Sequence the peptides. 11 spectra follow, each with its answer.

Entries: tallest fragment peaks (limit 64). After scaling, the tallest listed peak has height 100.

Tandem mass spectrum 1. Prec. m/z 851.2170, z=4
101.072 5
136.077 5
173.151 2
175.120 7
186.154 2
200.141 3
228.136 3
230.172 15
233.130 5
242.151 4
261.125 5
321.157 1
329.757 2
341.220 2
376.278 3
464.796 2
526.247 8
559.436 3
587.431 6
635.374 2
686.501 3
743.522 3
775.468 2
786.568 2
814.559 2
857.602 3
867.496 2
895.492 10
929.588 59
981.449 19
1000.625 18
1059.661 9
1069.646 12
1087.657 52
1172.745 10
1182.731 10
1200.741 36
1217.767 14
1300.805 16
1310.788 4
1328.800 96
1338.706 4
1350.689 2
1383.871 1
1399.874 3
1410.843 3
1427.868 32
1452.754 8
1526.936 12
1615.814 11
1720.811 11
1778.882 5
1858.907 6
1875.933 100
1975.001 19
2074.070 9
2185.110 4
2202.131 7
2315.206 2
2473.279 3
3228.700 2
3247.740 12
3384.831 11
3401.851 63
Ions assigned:
Q immonium: 101.072
Y immonium: 136.077
y1: 175.120
int(QV-CO): 200.141
int(QV): 228.136
whole tag: 230.172
int(PY-CO): 233.130
int(LQ): 242.151
int(PY): 261.125
y2-NH3: 321.157
int(LQV): 341.220
y4: 526.247
a1: 559.436
b1: 587.431
int(YNK[TMT6plex]): 635.374
b2: 686.501
b3: 743.522
a4: 786.568
b4: 814.559
int(PYYNK[TMT6plex]): 895.492
b5: 929.588
y8: 981.449
b6: 1000.625
a7: 1059.661
b7-H2O: 1069.646
b7: 1087.657
a8: 1172.745
b8-H2O: 1182.731
b8: 1200.741
a9: 1300.805
b9-H2O: 1310.788
b9: 1328.800
y9: 1338.706
a10: 1399.874
b10-NH3: 1410.843
b10: 1427.868
y10: 1452.754
b11: 1526.936
y11: 1615.814
y12: 1778.882
y13-NH3: 1858.907
y13: 1875.933
y14: 1975.001
y15: 2074.070
y16-NH3: 2185.110
y16: 2202.131
y17: 2315.206
y19: 2473.279
prec: 3401.851
Call: [TMT6plex]-K[TMT6plex]VGADASLQVVPYYNK[TMT6plex]PTQEGMYR (prob. 0.99)
Mods: a TMT 6/10/11-plex tag on the N-terminus, a TMT 6/10/11-plex tag on K1 and a TMT 6/10/11-plex tag on K16; Backbone bonds with an ion: 18 of 23; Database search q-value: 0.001; Precursor neutral mass: 3400.839 Da

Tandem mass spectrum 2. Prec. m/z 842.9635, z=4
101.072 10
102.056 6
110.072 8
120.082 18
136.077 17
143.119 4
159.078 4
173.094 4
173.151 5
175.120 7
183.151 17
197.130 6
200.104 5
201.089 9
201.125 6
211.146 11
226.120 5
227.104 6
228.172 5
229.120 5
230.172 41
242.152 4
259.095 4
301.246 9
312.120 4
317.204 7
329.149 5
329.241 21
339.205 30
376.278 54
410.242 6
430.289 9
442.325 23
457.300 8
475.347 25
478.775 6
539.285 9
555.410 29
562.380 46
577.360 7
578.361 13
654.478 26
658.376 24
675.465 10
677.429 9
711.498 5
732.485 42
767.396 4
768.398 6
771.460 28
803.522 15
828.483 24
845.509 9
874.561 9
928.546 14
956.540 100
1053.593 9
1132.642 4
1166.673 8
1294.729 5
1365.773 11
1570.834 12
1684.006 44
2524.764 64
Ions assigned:
Q immonium: 101.072
E immonium: 102.056
int(SA): 159.078
int(AE-CO): 173.094
int(PL-CO): 183.151
int(QA): 200.104
int(AE): 201.089
int(IS): 201.125
int(PL): 211.146
int(QP): 226.120
int(ID): 229.120
whole tag: 230.172
int(LQ): 242.152
int(EE): 259.095
a1: 301.246
int(QAE): 329.149
b1: 329.241
int(QPL): 339.205
y1: 376.278
int(PLQA): 410.242
b2: 457.300
y2: 475.347
int(PLQAE): 539.285
y3: 562.380
b4: 658.376
y4: 675.465
y5: 732.485
b5: 771.460
y6: 803.522
b6: 828.483
y7: 874.561
a7: 928.546
b7: 956.540
b8: 1053.593
y9: 1132.642
b9: 1166.673
b10: 1294.729
b11: 1365.773
Call: [TMT6plex]-VQSNLGQPLQAEIDISGVSAEEAAGLSVK[TMT6plex] (prob. 0.99)
Mods: a TMT 6/10/11-plex tag on the N-terminus and a TMT 6/10/11-plex tag on K29; Backbone bonds with an ion: 18 of 28; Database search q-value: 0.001; Precursor neutral mass: 3367.825 Da

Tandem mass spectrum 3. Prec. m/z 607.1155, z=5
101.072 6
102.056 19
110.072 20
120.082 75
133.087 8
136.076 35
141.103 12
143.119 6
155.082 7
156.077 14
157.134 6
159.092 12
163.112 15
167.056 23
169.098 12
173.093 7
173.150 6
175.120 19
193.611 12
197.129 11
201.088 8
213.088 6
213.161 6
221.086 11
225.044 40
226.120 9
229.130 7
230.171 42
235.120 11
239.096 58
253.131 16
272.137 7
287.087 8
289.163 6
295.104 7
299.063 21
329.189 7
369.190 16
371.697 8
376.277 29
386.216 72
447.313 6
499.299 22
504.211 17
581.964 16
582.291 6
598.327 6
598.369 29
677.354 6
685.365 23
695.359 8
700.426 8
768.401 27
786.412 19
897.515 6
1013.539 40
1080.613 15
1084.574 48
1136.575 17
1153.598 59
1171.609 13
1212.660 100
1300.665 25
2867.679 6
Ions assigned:
E immonium: 102.056
H immonium: 110.072
F immonium: 120.082
Y immonium: 136.076
int(PA-CO): 141.103
int(PG): 155.082
int(PA): 169.098
int(AE-CO): 173.093
y1: 175.120
y4^2+: 193.611
int(AE): 201.088
int(DP): 213.088
int(LV): 213.161
int(PAG): 226.120
whole tag: 230.171
y3-NH3: 272.137
y3: 289.163
y4-NH3: 369.190
y4: 386.216
y5: 499.299
int(PAGYD): 504.211
y6: 598.369
b4: 685.365
b11^2+: 695.359
b5-H2O: 768.401
b5: 786.412
y9: 897.515
b7: 1013.539
b8: 1084.574
b9-H2O: 1153.598
b9: 1171.609
b10-H2O: 1300.665
Call: [TMT6plex]-GHNFTLNASFAEIDPAGYDALVIPGGR (prob. 0.90)
Mods: a TMT 6/10/11-plex tag on the N-terminus; Backbone bonds with an ion: 12 of 26; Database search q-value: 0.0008; Precursor neutral mass: 3030.541 Da

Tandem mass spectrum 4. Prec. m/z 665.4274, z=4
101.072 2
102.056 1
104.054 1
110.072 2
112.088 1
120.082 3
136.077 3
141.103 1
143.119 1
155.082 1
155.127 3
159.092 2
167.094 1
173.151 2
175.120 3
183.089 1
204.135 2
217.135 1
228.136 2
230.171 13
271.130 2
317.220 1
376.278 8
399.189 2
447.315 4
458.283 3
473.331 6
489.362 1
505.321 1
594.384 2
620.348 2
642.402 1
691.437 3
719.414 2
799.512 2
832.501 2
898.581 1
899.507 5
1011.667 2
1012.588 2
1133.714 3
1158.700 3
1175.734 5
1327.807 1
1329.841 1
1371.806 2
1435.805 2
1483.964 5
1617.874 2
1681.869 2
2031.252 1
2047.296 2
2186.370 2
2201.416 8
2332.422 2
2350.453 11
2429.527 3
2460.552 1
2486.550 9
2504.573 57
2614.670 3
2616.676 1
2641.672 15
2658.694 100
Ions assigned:
R-NH3 immonium: 112.088
F immonium: 120.082
whole tag: 230.171
y1: 376.278
b2: 458.283
y2: 473.331
b6: 1175.734
y10: 1483.964
b14: 2186.370
y14: 2201.416
prec: 2658.694
Call: [TMT6plex]-LDK[TMT6plex]FGRPLLGATTK[TMT6plex]PK[TMT6plex] (prob. 0.90)
Mods: a TMT 6/10/11-plex tag on the N-terminus, a TMT 6/10/11-plex tag on K3, a TMT 6/10/11-plex tag on K14 and a TMT 6/10/11-plex tag on K16; Backbone bonds with an ion: 4 of 15; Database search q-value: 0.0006; Precursor neutral mass: 2657.680 Da

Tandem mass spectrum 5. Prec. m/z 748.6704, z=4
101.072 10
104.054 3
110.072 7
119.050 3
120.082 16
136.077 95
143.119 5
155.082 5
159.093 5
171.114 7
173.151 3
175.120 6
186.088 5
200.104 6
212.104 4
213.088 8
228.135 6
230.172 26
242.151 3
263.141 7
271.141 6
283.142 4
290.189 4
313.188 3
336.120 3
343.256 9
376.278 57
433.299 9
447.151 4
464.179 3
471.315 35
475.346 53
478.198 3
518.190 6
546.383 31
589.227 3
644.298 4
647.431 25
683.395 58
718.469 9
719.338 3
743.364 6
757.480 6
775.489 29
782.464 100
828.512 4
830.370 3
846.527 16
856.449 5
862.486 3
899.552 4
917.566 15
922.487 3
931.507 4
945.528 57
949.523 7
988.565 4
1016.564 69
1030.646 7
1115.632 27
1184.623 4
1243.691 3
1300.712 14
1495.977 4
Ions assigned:
Q immonium: 101.072
Y immonium: 136.077
int(AV-CO): 143.119
int(AV): 171.114
int(QG): 186.088
int(AQ): 200.104
int(PD): 213.088
int(VQ): 228.135
whole tag: 230.172
int(QL): 242.151
int(VY): 263.141
int(AAQ): 271.141
int(AQL): 313.188
int(GYD): 336.120
b1: 343.256
y1: 376.278
int(QGYD): 464.179
b2: 471.315
y2: 475.346
y3: 546.383
y4: 647.431
b4: 683.395
y5: 718.469
y6-H2O: 757.480
y6: 775.489
b5: 782.464
y7-H2O: 828.512
y7: 846.527
y8-H2O: 899.552
y8: 917.566
b6: 945.528
y18^2+: 988.565
b7: 1016.564
y9: 1030.646
b8: 1115.632
b9: 1243.691
b10: 1300.712
Call: [TMT6plex]-LQPDVYAVQGYDAAQLLAAGATAVK[TMT6plex] (prob. 0.99)
Mods: a TMT 6/10/11-plex tag on the N-terminus and a TMT 6/10/11-plex tag on K25; Backbone bonds with an ion: 18 of 24; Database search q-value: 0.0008; Precursor neutral mass: 2990.652 Da

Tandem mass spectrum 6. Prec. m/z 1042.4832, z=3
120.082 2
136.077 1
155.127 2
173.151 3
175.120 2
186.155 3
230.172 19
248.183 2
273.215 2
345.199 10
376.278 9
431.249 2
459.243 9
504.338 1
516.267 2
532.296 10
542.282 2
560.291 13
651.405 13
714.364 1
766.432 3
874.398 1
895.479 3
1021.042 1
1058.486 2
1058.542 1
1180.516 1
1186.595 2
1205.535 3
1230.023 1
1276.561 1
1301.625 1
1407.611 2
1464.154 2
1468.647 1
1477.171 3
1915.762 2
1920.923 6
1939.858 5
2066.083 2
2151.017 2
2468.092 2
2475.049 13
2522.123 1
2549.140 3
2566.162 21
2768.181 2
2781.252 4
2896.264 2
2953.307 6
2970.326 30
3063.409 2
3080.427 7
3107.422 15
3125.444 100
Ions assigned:
F immonium: 120.082
Y immonium: 136.077
whole tag: 230.172
b1: 345.199
y1: 376.278
a2: 431.249
b2: 459.243
y2: 504.338
a3: 532.296
b3-H2O: 542.282
b3: 560.291
y3: 651.405
b5: 714.364
y4: 766.432
b6: 874.398
y5: 895.479
b8-H2O: 1058.486
y6: 1058.542
b18^2+: 1180.516
y7: 1186.595
b9: 1205.535
b10: 1276.561
y8: 1301.625
b11: 1407.611
y13: 1920.923
b15: 1939.858
y15: 2151.017
b19: 2475.049
y19-NH3: 2549.140
y19: 2566.162
y21: 2781.252
prec: 3125.444
Call: [TMT6plex]-DNTPGC[Carbamidomethyl]TTEAMNFRDQYEDFQK[TMT6plex] (prob. 0.99)
Mods: a TMT 6/10/11-plex tag on the N-terminus, carbamidomethylation on C6 and a TMT 6/10/11-plex tag on K22; Backbone bonds with an ion: 17 of 21; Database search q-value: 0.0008; Precursor neutral mass: 3124.428 Da

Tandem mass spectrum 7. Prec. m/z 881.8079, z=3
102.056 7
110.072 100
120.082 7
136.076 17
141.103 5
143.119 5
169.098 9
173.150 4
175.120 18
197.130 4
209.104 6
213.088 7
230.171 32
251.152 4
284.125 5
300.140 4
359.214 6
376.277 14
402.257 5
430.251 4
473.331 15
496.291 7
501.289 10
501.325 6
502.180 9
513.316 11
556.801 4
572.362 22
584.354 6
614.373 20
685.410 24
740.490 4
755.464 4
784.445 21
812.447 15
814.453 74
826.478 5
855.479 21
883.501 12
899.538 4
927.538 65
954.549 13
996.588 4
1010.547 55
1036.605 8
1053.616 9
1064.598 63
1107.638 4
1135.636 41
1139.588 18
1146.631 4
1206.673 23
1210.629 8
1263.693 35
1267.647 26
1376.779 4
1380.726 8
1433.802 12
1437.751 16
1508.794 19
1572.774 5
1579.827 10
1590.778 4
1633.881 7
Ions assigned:
E immonium: 102.056
H immonium: 110.072
int(AP-CO): 141.103
int(AP): 169.098
y1: 175.120
int(HA): 209.104
whole tag: 230.171
int(LH): 251.152
int(PMA): 300.140
b1: 359.214
a2: 402.257
b2: 430.251
y5-NH3: 496.291
b3: 501.289
y5: 513.316
y6: 584.354
b4: 614.373
b5: 685.410
y8: 812.447
b6: 814.453
a7: 899.538
b7: 927.538
y10: 1010.547
a8: 1036.605
b8: 1064.598
a9: 1107.638
b9: 1135.636
y11: 1139.588
b10: 1206.673
y12: 1210.629
b11: 1263.693
y13: 1267.647
b12: 1376.779
y14: 1380.726
b13: 1433.802
y15: 1437.751
y16: 1508.794
y17: 1579.827
b15: 1633.881
Call: [TMT6plex]-EAALAELHAAGLGAEPTPMAPAGIR (prob. 0.99)
Mods: a TMT 6/10/11-plex tag on the N-terminus; Backbone bonds with an ion: 19 of 24; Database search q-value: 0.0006; Precursor neutral mass: 2642.402 Da

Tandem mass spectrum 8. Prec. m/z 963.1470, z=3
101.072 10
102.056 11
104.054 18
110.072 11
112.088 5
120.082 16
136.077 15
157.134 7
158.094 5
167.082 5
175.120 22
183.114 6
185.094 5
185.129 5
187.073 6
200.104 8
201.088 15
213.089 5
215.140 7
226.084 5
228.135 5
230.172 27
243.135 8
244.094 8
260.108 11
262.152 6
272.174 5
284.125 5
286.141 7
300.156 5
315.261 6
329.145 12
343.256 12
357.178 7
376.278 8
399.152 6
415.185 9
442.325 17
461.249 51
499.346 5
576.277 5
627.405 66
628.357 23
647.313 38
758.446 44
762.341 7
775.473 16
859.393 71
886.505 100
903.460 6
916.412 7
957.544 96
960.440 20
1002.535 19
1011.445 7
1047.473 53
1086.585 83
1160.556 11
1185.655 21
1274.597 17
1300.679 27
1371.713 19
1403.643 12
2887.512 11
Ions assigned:
Q immonium: 101.072
E immonium: 102.056
M immonium: 104.054
R-NH3 immonium: 112.088
int(AL-CO): 157.134
y1-NH3: 158.094
y1: 175.120
int(PD-CO): 185.094
int(AL): 185.129
int(DA): 187.073
int(QA): 200.104
int(AE): 201.088
int(PD): 213.089
int(LE-CO): 215.140
int(EN-H2O): 226.084
int(NL): 228.135
whole tag: 230.172
int(LE): 243.135
int(EN): 244.094
int(QM): 260.108
y2: 262.152
int(PDA): 284.125
int(VDA): 286.141
int(AEV): 300.156
a1: 315.261
int(QAE): 329.145
b1: 343.256
int(LEN): 357.178
int(PDAD): 399.152
int(AEVD): 415.185
b2: 442.325
y4: 461.249
b3: 499.346
y5: 576.277
b4: 627.405
y6: 647.313
b5: 758.446
y7: 762.341
y8: 859.393
b6: 886.505
b7: 957.544
y9: 960.440
y10: 1047.473
b8: 1086.585
y11: 1160.556
b9: 1185.655
y12: 1274.597
b10: 1300.679
b11: 1371.713
y13: 1403.643
Call: [TMT6plex]-LVGQMQAEVDALENLSTPDADAQSR (prob. 0.99)
Mods: a TMT 6/10/11-plex tag on the N-terminus; Backbone bonds with an ion: 23 of 24; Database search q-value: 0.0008; Precursor neutral mass: 2886.419 Da

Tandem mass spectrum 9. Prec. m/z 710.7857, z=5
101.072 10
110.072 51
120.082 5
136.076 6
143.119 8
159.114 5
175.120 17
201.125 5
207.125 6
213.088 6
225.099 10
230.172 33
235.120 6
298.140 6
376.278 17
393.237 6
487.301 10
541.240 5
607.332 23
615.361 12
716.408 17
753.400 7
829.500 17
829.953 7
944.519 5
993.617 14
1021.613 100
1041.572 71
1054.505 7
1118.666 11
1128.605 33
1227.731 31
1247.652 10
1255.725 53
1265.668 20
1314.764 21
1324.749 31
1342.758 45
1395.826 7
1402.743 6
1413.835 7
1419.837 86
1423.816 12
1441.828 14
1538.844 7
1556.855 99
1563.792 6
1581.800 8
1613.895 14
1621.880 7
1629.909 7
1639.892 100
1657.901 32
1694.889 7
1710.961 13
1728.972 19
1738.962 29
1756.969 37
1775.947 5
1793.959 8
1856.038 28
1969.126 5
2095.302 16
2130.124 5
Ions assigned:
Q immonium: 101.072
H immonium: 110.072
Y immonium: 136.076
y1: 175.120
int(TV): 201.125
int(PH-CO): 207.125
int(PD): 213.088
int(HS): 225.099
whole tag: 230.172
int(PH): 235.120
b1: 393.237
y4: 487.301
b3: 607.332
y5: 615.361
y6: 716.408
y7: 829.500
y8: 944.519
a5: 993.617
b5: 1021.613
y9: 1041.572
b6: 1118.666
y10: 1128.605
a7: 1227.731
y11-H2O: 1247.652
b7: 1255.725
y11: 1265.668
a8: 1314.764
b8-H2O: 1324.749
b8: 1342.758
a9: 1413.835
b9-H2O: 1423.816
b9: 1441.828
b10-H2O: 1538.844
b10: 1556.855
y14-H2O: 1563.792
y14: 1581.800
a11: 1629.909
b11-H2O: 1639.892
b11: 1657.901
y15: 1694.889
a12: 1728.972
b12-H2O: 1738.962
b12: 1756.969
y16-H2O: 1775.947
y16: 1793.959
b13: 1856.038
b14: 1969.126
Call: [TMT6plex]-YVDGK[TMT6plex]PHSVDTVVLSTQHSPDITQAQIR (prob. 0.99)
Mods: a TMT 6/10/11-plex tag on the N-terminus and a TMT 6/10/11-plex tag on K5; Backbone bonds with an ion: 21 of 27; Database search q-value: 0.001; Precursor neutral mass: 3548.892 Da

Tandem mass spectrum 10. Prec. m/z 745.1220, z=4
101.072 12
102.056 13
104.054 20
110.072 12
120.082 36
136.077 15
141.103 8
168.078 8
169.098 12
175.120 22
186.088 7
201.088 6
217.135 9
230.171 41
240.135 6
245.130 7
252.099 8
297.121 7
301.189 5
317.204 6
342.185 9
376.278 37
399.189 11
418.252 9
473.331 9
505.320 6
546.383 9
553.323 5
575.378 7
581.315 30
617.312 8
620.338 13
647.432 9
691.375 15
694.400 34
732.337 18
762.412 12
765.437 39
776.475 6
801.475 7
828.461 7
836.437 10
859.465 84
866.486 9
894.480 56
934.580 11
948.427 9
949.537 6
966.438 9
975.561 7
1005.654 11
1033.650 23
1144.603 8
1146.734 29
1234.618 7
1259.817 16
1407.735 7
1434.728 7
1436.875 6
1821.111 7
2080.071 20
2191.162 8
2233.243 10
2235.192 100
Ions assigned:
Q immonium: 101.072
E immonium: 102.056
M immonium: 104.054
F immonium: 120.082
Y immonium: 136.077
y1: 175.120
whole tag: 230.171
int(PAA): 240.135
b1: 317.204
int(PPF): 342.185
b2: 418.252
a3: 553.323
b3: 581.315
int(PPFFQ): 617.312
y6: 620.338
y7: 691.375
b4: 694.400
int(PPFFQD): 732.337
y8: 762.412
b5: 765.437
y9: 859.465
a6: 866.486
b6: 894.480
Call: [TMT6plex]-STYIAEPPFFQDFSMQPAATSASVR (prob. 0.90)
Mods: a TMT 6/10/11-plex tag on the N-terminus; Backbone bonds with an ion: 11 of 24; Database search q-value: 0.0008; Precursor neutral mass: 2976.459 Da

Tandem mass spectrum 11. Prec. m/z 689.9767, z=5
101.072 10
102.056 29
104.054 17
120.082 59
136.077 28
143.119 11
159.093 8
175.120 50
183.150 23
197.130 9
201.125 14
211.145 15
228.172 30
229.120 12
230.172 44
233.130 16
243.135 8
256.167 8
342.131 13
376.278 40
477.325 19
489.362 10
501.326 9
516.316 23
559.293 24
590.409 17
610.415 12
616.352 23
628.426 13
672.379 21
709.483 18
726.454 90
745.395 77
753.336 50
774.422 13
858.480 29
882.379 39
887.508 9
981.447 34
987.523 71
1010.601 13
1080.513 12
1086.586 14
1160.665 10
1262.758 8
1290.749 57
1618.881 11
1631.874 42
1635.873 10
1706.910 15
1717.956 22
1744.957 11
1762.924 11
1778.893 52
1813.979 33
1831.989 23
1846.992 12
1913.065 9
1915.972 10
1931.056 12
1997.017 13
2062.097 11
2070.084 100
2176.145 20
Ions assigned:
Q immonium: 101.072
E immonium: 102.056
M immonium: 104.054
F immonium: 120.082
Y immonium: 136.077
y1: 175.120
whole tag: 230.172
int(PED): 342.131
y4: 516.316
b3: 559.293
b4: 672.379
y6: 726.454
y9: 1010.601
a7: 1262.758
b7: 1290.749
b10: 1631.874
b11: 1744.957
b12-H2O: 1813.979
b12: 1831.989
b13: 1931.056
b14: 2062.097
b15: 2176.145
Call: [TMT6plex]-DVDLFNK[TMT6plex]PEDISVMNPYGQVPILVER (prob. 0.99)
Mods: a TMT 6/10/11-plex tag on the N-terminus and a TMT 6/10/11-plex tag on K7; Backbone bonds with an ion: 13 of 25; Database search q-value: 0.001; Precursor neutral mass: 3444.847 Da

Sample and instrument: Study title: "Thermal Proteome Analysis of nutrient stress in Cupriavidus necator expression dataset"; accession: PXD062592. The material is from Cupriavidus necator H16. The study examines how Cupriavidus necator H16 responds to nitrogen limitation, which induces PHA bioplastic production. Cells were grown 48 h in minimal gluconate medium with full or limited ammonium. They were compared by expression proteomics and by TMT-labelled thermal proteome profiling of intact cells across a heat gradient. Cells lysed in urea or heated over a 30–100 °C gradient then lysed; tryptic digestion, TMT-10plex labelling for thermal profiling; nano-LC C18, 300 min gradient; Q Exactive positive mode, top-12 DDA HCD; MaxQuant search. Protein digestion was performed with trypsin. The measurements were made on Q Exactive. Fragments with a clear isotope pattern were recalculated as singly charged ions.